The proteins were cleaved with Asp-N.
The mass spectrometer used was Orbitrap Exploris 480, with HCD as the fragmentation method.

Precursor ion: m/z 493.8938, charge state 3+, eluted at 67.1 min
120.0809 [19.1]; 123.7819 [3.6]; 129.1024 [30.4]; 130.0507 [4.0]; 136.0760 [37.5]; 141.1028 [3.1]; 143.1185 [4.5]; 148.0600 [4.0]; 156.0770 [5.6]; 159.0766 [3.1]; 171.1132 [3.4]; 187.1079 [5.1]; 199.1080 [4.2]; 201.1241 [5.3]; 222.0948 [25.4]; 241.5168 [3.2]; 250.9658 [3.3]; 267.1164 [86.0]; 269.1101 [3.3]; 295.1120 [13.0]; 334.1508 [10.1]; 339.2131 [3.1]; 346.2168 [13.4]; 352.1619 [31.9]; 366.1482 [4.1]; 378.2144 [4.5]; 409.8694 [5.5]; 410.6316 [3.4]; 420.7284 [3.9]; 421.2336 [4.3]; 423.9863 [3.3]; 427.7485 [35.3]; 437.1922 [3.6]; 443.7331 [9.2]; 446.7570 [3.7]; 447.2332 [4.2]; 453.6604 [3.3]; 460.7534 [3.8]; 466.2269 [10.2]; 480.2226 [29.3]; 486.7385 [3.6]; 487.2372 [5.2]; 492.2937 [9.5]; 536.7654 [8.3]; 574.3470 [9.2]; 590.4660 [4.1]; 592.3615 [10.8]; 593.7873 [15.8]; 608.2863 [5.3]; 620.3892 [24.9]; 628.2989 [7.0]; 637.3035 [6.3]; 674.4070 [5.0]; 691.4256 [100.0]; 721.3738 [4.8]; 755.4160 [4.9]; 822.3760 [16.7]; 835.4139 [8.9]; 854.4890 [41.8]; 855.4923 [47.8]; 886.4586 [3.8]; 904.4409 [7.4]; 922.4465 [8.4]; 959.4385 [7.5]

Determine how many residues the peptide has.
Its length is 13 residues.

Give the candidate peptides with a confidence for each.
- DVHPEPFHINSMG: near certain, 99%

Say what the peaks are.
imm. F (120.0809); a2 (187.1079); b3-H2O (334.1508); b3 (352.1619); b8++ (480.2226); b9++ (536.7654); b10++ (593.7873); b11-H2O++ (628.2989); b11++ (637.3035); b7 (822.3760); b8 (959.4385)

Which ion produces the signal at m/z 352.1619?
m/z 352.1619, ion b3, the first 3 residues (DVH), charge 1+.

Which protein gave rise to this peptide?
Uncharacterized protein LOC113498449 (LOC113498449, A0A7E5W0W7), residues 132 to 144.